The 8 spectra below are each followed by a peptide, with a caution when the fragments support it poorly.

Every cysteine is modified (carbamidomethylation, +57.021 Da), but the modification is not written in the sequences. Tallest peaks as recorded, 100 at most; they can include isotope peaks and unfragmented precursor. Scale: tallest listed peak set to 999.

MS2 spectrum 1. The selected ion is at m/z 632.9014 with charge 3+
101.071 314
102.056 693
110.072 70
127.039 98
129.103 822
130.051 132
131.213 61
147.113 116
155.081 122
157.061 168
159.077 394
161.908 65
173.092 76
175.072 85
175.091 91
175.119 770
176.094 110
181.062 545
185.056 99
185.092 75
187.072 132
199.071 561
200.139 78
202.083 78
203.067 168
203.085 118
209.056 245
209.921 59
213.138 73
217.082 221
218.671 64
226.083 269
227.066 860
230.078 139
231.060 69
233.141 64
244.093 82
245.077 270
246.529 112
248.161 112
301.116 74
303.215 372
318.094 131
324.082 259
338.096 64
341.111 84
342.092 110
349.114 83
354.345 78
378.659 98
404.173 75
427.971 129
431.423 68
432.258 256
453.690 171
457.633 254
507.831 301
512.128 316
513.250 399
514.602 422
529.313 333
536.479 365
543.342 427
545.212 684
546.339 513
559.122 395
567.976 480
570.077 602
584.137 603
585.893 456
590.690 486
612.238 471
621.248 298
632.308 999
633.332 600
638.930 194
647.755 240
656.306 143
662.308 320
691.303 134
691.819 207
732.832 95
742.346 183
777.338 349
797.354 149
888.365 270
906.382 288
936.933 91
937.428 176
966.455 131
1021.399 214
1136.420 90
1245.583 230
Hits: {"EDENDASDDEDDDEKR": 0.99}
PTMs: none
Chemical formula: C70H105N21O41
Explained intensity: 26%
From protein: PAX3- and PAX7-binding protein 1 (PAXBP1, Q9Y5B6)
Location: 256-271
Precursor neutral mass: 1895.682 Da
What each peak is: 102.056 is a1; 175.119 is y1; 217.082 is a2; 227.066 is b2-H2O; 245.077 is b2; 301.116 is internal NDA; 303.215 is y2; 318.094 is internal SDD; 432.258 is y3; 453.690 is y7(2+); 612.238 is y10(2+); 647.755 is y11(2+); 662.308 is y5; 777.338 is y6; 888.365 is y7-H2O; 906.382 is y7; 1021.399 is y8; 1136.420 is y9

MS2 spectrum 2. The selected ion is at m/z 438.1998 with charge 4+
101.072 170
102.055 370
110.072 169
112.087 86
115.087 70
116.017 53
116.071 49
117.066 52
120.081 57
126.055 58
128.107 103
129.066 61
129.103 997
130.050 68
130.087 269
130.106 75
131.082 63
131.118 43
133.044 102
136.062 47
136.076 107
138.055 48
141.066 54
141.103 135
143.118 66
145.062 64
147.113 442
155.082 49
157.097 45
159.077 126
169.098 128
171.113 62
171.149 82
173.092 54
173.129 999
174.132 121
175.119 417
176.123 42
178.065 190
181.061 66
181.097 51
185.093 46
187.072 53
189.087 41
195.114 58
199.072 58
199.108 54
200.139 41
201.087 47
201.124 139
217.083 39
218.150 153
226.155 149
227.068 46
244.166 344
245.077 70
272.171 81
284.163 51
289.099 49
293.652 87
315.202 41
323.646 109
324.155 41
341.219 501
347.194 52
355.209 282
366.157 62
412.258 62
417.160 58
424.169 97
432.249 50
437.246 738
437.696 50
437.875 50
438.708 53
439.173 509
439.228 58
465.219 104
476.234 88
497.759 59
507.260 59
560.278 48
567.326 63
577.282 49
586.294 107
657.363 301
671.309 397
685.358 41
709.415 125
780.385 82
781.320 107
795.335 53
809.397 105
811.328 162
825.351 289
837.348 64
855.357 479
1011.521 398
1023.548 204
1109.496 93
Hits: {"RKDADVEDEDTEEAK": 0.90}
PTMs: none
Chemical formula: C69H112N20O33
Explained intensity: 24%
From protein: RNA helicase aquarius (AQR, O60306)
Location: 761-775
Precursor neutral mass: 1748.770 Da
What each peak is: 102.055 is imm E; 112.087 is imm R-NH3; 129.103 is y1-H2O; 130.087 is y1-NH3; 130.106 is y1-H2O isotope; 147.113 is y1; 200.139 is y2-H2O; 201.124 is y2-NH3; 218.150 is y2; 293.652 is b5(2+); 347.194 is y3; 465.219 is b8(2+); 476.234 is y4; 577.282 is y5; 586.294 is b5; 657.363 is a6; 685.358 is b6

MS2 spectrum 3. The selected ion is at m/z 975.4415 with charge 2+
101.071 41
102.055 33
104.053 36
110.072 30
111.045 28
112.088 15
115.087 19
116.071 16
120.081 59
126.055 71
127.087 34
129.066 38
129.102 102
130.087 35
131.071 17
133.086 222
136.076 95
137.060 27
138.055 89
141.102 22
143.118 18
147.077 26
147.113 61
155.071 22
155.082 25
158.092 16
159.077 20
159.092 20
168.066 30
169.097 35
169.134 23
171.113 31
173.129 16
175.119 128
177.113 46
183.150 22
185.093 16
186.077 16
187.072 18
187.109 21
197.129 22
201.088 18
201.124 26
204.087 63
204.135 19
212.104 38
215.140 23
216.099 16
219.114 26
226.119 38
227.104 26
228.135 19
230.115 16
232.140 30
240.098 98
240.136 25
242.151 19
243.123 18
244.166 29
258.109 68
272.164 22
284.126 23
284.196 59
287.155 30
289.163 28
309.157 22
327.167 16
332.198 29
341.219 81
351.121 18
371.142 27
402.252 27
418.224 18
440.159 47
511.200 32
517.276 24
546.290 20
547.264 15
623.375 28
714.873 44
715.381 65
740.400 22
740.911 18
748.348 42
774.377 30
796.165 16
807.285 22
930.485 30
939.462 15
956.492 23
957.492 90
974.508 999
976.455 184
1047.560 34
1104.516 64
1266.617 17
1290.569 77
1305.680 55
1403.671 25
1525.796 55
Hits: {"EQMSALGESGWQEDINR": 0.90}
PTMs: none
Chemical formula: C80H124N24O31S
Explained intensity: 17%
From protein: Midasin (MDN1, Q9NU22)
Location: 2831-2847
Precursor neutral mass: 1948.868 Da
What each peak is: 101.071 is imm Q; 102.055 is a1; 104.053 is imm M; 112.088 is imm R-NH3; 158.092 is y1-NH3; 159.092 is imm W; 175.119 is y1; 230.115 is a2; 240.098 is b2-H2O; 242.151 is internal ALG; 258.109 is b2; 272.164 is internal SAL; 289.163 is y2; 371.142 is b3-H2O; 402.252 is y3; 517.276 is y4; 774.377 is y6; 1104.516 is y9; 1290.569 is y11; 1403.671 is y12

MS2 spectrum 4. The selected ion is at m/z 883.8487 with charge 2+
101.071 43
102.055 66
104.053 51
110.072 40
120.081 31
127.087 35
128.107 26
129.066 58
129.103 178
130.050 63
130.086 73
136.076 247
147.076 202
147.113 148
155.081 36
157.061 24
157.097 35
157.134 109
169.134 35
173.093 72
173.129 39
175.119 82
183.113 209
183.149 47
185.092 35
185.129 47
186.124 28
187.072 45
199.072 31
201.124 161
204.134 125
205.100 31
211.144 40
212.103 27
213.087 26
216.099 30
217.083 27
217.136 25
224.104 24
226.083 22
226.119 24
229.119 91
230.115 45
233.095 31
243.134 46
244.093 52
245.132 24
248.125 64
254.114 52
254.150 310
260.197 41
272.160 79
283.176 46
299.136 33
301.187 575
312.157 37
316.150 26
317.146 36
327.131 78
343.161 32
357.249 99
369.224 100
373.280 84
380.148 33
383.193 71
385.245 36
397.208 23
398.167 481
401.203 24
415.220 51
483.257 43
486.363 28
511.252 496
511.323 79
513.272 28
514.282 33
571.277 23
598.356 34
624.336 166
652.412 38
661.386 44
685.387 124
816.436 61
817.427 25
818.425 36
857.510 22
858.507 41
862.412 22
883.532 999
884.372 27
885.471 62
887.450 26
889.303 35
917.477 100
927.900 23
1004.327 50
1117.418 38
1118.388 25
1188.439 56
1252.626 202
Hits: unassigned
Precursor neutral mass: 1765.683 Da

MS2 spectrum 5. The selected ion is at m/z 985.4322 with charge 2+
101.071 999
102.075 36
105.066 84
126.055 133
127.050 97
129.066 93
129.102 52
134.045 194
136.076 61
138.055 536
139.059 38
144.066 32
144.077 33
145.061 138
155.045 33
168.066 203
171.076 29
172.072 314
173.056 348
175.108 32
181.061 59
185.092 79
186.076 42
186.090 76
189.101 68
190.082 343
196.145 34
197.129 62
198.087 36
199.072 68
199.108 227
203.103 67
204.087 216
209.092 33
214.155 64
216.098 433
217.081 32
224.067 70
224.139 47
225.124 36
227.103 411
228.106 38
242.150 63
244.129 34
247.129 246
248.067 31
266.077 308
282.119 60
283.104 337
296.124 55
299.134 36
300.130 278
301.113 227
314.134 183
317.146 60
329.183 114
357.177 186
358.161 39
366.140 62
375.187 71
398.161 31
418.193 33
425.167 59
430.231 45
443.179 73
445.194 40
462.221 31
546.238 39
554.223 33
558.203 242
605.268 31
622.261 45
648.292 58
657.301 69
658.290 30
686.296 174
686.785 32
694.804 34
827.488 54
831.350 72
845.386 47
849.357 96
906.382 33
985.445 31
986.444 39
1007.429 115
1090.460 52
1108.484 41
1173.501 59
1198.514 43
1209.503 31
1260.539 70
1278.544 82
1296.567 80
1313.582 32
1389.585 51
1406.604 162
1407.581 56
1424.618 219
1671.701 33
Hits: unassigned
Precursor neutral mass: 1968.850 Da

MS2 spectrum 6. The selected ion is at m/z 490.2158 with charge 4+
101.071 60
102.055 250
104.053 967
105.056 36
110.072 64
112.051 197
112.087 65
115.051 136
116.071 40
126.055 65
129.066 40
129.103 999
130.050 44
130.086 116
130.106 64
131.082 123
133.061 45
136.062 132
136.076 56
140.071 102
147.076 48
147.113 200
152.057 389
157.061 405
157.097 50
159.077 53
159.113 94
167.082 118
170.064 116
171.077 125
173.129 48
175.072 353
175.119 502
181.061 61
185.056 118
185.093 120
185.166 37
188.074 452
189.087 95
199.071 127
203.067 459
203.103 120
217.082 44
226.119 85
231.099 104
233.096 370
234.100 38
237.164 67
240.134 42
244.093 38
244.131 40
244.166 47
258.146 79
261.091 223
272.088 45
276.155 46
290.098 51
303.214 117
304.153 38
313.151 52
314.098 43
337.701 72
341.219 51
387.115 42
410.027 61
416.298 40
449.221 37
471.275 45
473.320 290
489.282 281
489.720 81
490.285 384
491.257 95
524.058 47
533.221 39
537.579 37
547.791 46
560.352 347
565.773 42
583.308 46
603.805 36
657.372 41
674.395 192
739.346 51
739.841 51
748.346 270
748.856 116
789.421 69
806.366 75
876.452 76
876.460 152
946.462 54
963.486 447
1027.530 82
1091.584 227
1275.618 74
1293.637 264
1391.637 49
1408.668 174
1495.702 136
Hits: {"MESDSDSDKSSDNSGLKR": 0.99}
PTMs: none
Chemical formula: C74H124N24O36S
Explained intensity: 54%
From protein: Hepatoma-derived growth factor-related protein 2 (HDGFL2, Q7Z4V5)
Location: 140-157
Precursor neutral mass: 1956.834 Da
What each peak is: 102.055 is imm E; 104.053 is imm M; 105.056 is imm M isotope; 112.087 is imm R-NH3; 147.076 is internal SS-CO; 157.061 is internal SS-H2O; 175.072 is internal SS; 175.119 is y1; 185.056 is internal SD-H2O; 189.087 is internal ES-CO; 199.071 is internal ES-H2O; 203.067 is internal SD; 217.082 is internal ES; 233.096 is a2; 234.100 is a2 isotope; 237.164 is y4(2+); 240.134 is internal SGL-H2O; 244.131 is internal DK; 258.146 is internal SGL; 261.091 is b2; 272.088 is internal SDS-H2O; 290.098 is internal SDS; 303.214 is y2; 337.701 is y6(2+); 416.298 is y3; 473.320 is y4; 537.579 is y15(3+); 560.352 is y5; 603.805 is y11(2+); 657.372 is y6-NH3; 674.395 is y6; 739.346 is y14-H2O(2+); 739.841 is y14-NH3(2+); 748.346 is y14(2+); 789.421 is y7; 876.452 is y8; 946.462 is y9-NH3; 963.486 is y9; 1091.584 is y10; 1275.618 is y12-H2O; 1293.637 is y12; 1391.637 is y13-NH3; 1408.668 is y13; 1495.702 is y14

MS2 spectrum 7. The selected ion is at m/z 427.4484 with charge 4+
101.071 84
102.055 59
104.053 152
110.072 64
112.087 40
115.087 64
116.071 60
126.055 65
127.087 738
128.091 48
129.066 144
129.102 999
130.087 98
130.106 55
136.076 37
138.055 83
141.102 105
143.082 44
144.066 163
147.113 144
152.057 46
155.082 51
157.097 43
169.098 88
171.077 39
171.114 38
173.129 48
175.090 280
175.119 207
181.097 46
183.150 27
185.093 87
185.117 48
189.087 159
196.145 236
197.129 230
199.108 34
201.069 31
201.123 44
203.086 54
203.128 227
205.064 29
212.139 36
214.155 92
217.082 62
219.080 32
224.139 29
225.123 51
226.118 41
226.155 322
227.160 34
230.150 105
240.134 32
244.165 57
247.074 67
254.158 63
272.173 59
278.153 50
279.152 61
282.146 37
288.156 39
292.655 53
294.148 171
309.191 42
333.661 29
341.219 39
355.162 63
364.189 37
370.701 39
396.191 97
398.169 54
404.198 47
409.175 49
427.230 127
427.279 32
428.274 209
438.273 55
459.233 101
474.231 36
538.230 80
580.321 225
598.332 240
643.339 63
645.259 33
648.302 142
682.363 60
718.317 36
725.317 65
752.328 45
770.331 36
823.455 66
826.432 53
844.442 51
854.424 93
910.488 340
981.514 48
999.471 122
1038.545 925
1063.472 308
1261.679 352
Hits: {"AMDTPKPAGGDEKDM[Oxidation]K": 0.90}
PTMs: oxidation on M15
Chemical formula: C69H115N19O27S2
Explained intensity: 25%
From protein: Proliferation marker protein Ki-67 (MKI67, P46013)
Location: 2265-2280
Precursor neutral mass: 1705.764 Da
What each peak is: 102.055 is imm E; 104.053 is imm M; 129.102 is y1-H2O; 130.087 is y1-NH3; 130.106 is y1-H2O isotope; 147.113 is y1; 175.090 is a2; 203.086 is b2; 230.150 is y2-CH4SO; 294.148 is y2; 333.661 is y5(2+); 355.162 is y10(3+); 409.175 is y3; 648.302 is y5-H2O; 999.471 is y10-CH4SO; 1063.472 is y10

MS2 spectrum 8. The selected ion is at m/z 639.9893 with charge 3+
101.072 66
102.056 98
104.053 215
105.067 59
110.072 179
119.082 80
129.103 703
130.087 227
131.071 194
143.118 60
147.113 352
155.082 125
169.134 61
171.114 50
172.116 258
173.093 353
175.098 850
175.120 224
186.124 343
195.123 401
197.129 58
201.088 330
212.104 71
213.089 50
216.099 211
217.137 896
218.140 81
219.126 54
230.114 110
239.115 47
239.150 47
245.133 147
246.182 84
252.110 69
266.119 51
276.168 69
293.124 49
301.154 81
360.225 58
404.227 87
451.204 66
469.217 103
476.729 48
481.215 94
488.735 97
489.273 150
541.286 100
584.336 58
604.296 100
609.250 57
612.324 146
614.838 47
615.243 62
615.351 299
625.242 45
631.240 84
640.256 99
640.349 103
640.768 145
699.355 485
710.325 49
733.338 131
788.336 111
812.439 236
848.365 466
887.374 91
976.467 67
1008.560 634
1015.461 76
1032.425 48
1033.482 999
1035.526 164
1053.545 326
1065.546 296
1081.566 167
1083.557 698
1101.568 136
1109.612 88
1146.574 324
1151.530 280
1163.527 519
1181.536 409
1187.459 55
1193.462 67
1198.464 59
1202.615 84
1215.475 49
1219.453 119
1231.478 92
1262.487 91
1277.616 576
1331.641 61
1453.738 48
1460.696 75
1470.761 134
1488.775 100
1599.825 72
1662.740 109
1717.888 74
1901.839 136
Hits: {"AETQGANHTPVISAHQTR": 0.99}
PTMs: none
Chemical formula: C79H128N28O28
Explained intensity: 19%
From protein: Helicase SRCAP (SRCAP, Q6ZRS2)
Location: 2404-2421
Precursor neutral mass: 1916.946 Da
What each peak is: 101.072 is imm Q; 102.056 is imm E; 110.072 is imm H; 173.093 is a2; 175.120 is y1; 201.088 is b2; 276.168 is y2; 404.227 is y3; 541.286 is y4; 612.324 is y5; 614.838 is y11-H2O(2+); 699.355 is y6; 812.439 is y7; 1008.560 is y9; 1109.612 is y10; 1470.761 is y14-H2O; 1488.775 is y14; 1717.888 is y16

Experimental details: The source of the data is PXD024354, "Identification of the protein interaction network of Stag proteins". The sample was obtained from Homo sapiens. The peptides result from digestion with trypsin. The mass spectrometer was Q Exactive. Peaks come from MaxQuant's processed lists, in which most multiply charged fragments are given as 1+.